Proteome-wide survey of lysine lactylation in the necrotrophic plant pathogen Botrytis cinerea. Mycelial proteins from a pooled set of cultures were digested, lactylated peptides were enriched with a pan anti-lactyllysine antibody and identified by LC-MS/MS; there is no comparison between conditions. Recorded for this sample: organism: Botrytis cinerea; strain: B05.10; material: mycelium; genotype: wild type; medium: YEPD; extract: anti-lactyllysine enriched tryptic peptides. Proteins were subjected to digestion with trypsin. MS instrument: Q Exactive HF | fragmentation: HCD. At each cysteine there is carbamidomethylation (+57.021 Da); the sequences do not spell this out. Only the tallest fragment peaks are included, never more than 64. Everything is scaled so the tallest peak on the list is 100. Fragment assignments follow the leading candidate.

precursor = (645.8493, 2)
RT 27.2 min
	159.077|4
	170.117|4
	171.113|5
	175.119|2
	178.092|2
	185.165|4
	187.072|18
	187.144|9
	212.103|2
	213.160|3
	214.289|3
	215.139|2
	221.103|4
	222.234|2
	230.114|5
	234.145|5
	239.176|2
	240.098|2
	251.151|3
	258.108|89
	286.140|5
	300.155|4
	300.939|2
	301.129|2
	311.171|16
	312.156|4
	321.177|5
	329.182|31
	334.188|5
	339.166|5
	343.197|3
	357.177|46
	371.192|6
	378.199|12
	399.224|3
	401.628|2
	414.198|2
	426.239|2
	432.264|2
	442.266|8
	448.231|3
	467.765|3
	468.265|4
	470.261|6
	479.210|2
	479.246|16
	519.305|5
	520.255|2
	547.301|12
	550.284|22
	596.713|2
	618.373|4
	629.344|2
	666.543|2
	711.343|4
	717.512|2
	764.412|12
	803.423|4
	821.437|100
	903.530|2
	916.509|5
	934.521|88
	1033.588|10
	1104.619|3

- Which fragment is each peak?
  159.077 -> a2 | 171.113 -> AV internal | 185.165 -> VI-CO internal | 187.072 -> b2 | 213.160 -> VI internal | 230.114 -> a3 | 234.145 -> y2 | 240.098 -> b3-H2O | 258.108 -> b3 | 286.140 -> DAV internal | 321.177 -> y3 | 329.182 -> a4 | 339.166 -> b4-H2O | 343.197 -> GK[hydroxyisobutyryl]A internal | 357.177 -> b4 | 378.199 -> y4 | 399.224 -> DAVI internal | 442.266 -> a5 | 467.765 -> y9²⁺ | 470.261 -> b5 | 479.246 -> y5 | 550.284 -> y6 | 764.412 -> y7 | 803.423 -> y8-H2O | 821.437 -> y8 | 916.509 -> y9-H2O | 934.521 -> y9 | 1033.588 -> y10 | 1104.619 -> y11

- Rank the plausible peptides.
  ADAVIGK[hydroxyisobutyryl]ATGSSK, fairly confident

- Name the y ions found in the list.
  y2, y3, y4, y5, y6, y7, y8, y9, y10 and y11.

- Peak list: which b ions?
  b2, b3, b4 and b5.

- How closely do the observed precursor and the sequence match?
  The error is +1.0 ppm relative to the theoretical m/z of 645.8486.

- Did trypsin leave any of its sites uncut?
  It has none.